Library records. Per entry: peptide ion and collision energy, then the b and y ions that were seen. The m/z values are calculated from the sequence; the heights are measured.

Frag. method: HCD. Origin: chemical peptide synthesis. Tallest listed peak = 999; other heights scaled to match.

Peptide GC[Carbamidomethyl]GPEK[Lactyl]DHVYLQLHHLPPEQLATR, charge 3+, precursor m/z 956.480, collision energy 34
<peaks>
175.119 <78> "y1"
275.081 <17> "b3"
456.251 <76> "y8^2"
588.346 <53> "y5"
649.852 <22> "y11^2"
664.801 <12> "b11^2"
814.442 <56> "y7"
911.495 <999> "y8"
1024.579 <204> "y9"
1026.561 <49> "y17^2"
1027.499 <20> "b17^2"
1084.074 <46> "y18^2"
1161.637 <129> "y10"
1184.132 <16> "y19^2"
1297.180 <22> "y21^2"
1298.696 <52> "y11"
1325.690 <17> "y22^2"
</peaks>

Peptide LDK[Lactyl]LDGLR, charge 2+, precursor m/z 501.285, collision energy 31
<peaks>
175.119 <311> "y1"
229.118 <347> "b2"
287.171 <15> "y5^2"
288.203 <110> "y2"
345.224 <886> "y3"
387.229 <332> "y6^2"
429.234 <522> "b3"
444.743 <78> "y7^2"
460.251 <995> "y4"
573.336 <999> "y5"
657.345 <8> "b5"
714.367 <8> "b6"
773.452 <882> "y6"
888.479 <929> "y7"
</peaks>

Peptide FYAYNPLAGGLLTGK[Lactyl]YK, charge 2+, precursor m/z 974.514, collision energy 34
<peaks>
147.113 <69> "y1"
310.176 <248> "y2"
311.139 <999> "b2"
382.176 <596> "b3"
510.292 <120> "y3"
567.314 <358> "y4"
659.282 <32> "b5"
668.361 <410> "y5"
781.445 <280> "y6"
894.529 <92> "y7"
951.551 <156> "y8"
1008.572 <616> "y9"
1079.609 <483> "y10"
1192.694 <129> "y11"
1289.746 <710> "y12"
1403.789 <102> "y13"
</peaks>

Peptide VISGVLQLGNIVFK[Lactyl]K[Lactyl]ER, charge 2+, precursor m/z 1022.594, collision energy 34
<peaks>
175.119 <153> "y1"
213.160 <148> "b2"
300.192 <25> "b3"
304.162 <77> "y2"
357.213 <346> "b4"
456.282 <227> "b5"
504.278 <147> "y3"
569.366 <59> "b6"
697.424 <82> "b7"
704.394 <145> "y4"
810.508 <25> "b8"
851.462 <316> "y5"
950.531 <351> "y6"
981.573 <17> "b10"
1063.615 <144> "y7"
1094.657 <15> "b11"
1177.658 <182> "y8"
1234.679 <999> "y9"
1347.763 <564> "y10"
1475.822 <396> "y11"
1588.906 <330> "y12"
1687.974 <14> "y13"
1744.996 <22> "y14"
1832.028 <55> "y15"
</peaks>

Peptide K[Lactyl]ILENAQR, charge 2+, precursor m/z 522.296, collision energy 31
<peaks>
175.119 <89> "y1"
303.178 <9> "y2"
314.207 <252> "b2"
365.696 <1> "y6^2"
374.215 <12> "y3"
422.238 <1> "y7^2"
427.292 <10> "b3"
488.258 <44> "y4"
556.334 <2> "b4"
617.300 <59> "y5"
730.384 <999> "y6"
843.468 <42> "y7"
</peaks>

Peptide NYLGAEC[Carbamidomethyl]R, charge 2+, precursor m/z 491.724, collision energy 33
<peaks>
175.119 <76> "y1"
278.114 <173> "b2"
335.150 <206> "y2"
353.171 <7> "y6^2"
391.198 <121> "b3"
434.703 <3> "y7^2"
448.219 <2> "b4"
464.192 <52> "y3"
535.229 <83> "y4"
592.251 <999> "y5"
705.335 <881> "y6"
868.398 <35> "y7"
</peaks>

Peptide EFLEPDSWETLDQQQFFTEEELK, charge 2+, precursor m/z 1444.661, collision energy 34
<peaks>
147.113 <286> "y1"
260.197 <261> "y2"
277.118 <999> "b2"
389.239 <198> "y3"
390.202 <308> "b3"
518.282 <218> "y4"
647.325 <172> "y5"
748.372 <562> "y6"
895.441 <433> "y7"
1042.509 <275> "y8"
1170.568 <226> "y9"
1541.712 <277> "y12"
1755.844 <201> "y14"
</peaks>

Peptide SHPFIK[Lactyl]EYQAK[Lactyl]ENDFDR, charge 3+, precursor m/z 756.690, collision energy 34
<peaks>
175.119 <786> "y1"
225.098 <526> "b2"
290.146 <116> "y2"
322.151 <39> "b3"
391.713 <114> "b6^2"
437.214 <373> "y3"
456.235 <82> "b7^2"
469.219 <217> "b4"
498.225 <78> "y7^2"
552.241 <136> "y4"
582.303 <402> "b5"
666.284 <547> "y5"
782.420 <312> "b6"
795.327 <988> "y6"
911.462 <679> "b7"
995.443 <690> "y7"
1066.480 <999> "y8"
1074.526 <186> "b8"
1194.539 <216> "y9"
1202.584 <150> "b9"
1273.621 <168> "b10"
1357.602 <85> "y10"
1486.645 <50> "y11"
</peaks>

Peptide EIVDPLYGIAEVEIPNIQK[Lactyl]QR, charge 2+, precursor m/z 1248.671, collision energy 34
<peaks>
175.119 <117> "y1"
243.134 <95> "b2"
303.178 <39> "y2"
457.229 <45> "b4"
503.294 <64> "y3"
554.282 <33> "b5"
631.352 <99> "y4"
667.366 <41> "b6"
830.429 <72> "b7"
858.479 <23> "y6"
887.451 <84> "b8"
955.532 <999> "y7"
1000.535 <26> "b9"
1068.616 <285> "y8"
1197.659 <346> "y9"
1296.727 <250> "y10"
1425.770 <238> "y11"
1496.807 <521> "y12"
1609.891 <92> "y13"
1666.912 <388> "y14"
1829.976 <121> "y15"
1943.060 <24> "y16"
</peaks>

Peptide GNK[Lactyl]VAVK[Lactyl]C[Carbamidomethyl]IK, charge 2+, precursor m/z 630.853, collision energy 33
<peaks>
147.113 <236> "y1"
172.072 <94> "b2"
260.197 <70> "y2"
372.188 <999> "b3"
471.256 <68> "b4"
542.293 <49> "b5"
</peaks>

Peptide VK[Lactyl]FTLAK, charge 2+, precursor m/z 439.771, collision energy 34
<peaks>
147.113 <680> "y1"
218.150 <700> "y2"
300.192 <569> "b2"
331.234 <428> "y3"
390.237 <40> "y6^2"
432.282 <416> "y4"
447.260 <117> "b3"
548.308 <88> "b4"
579.350 <999> "y5"
779.466 <755> "y6"
</peaks>

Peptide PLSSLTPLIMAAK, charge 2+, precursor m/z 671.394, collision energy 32
<peaks>
147.113 <112> "y1"
211.144 <941> "b2"
218.150 <132> "y2"
289.187 <134> "y3"
298.176 <389> "b3"
372.228 <36> "y7^2"
385.208 <199> "b4"
420.228 <326> "y4"
422.752 <5> "y8^2"
498.292 <108> "b5"
533.312 <167> "y5"
599.340 <125> "b6"
622.868 <3> "y12^2"
646.396 <41> "y6"
743.448 <759> "y7"
809.477 <53> "b8"
844.496 <442> "y8"
922.561 <71> "b9"
957.580 <165> "y9"
1044.612 <273> "y10"
1053.601 <5> "b10"
1131.644 <999> "y11"
1195.676 <3> "b12"
1244.728 <196> "y12"
</peaks>

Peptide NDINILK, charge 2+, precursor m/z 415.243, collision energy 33
<peaks>
147.113 <999> "y1"
230.077 <323> "b2"
260.197 <978> "y2"
343.161 <479> "b3"
373.281 <288> "y3"
457.204 <38> "b4"
487.324 <814> "y4"
600.408 <232> "y5"
715.435 <198> "y6"
</peaks>